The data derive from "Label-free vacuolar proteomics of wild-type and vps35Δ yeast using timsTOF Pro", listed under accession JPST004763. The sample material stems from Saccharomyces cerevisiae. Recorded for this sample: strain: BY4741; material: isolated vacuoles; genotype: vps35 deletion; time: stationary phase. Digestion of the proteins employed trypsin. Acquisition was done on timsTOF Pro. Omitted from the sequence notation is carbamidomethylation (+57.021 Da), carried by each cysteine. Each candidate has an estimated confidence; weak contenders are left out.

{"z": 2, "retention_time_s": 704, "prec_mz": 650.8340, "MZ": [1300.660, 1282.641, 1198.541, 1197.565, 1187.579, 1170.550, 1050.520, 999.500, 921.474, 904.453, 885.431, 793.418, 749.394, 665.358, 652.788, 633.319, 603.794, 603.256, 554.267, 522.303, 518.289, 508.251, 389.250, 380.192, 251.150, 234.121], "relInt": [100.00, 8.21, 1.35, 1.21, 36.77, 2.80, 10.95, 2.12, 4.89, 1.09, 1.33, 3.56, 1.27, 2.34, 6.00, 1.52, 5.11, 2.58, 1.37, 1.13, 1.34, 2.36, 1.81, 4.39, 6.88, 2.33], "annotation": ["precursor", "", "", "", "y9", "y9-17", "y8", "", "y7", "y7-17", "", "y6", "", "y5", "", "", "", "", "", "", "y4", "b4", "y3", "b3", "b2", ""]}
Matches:
#1 IHEQQFELTR (confidence 0.99)
PTMs: none | Formula: C57H89N17O18 | Monoisotopic mass: 1299.6571 Da | From protein: Nucleoporin NUP82 (NUP82, P40368) | Residues: 553-562 | Stretches of unproven order: L8-R10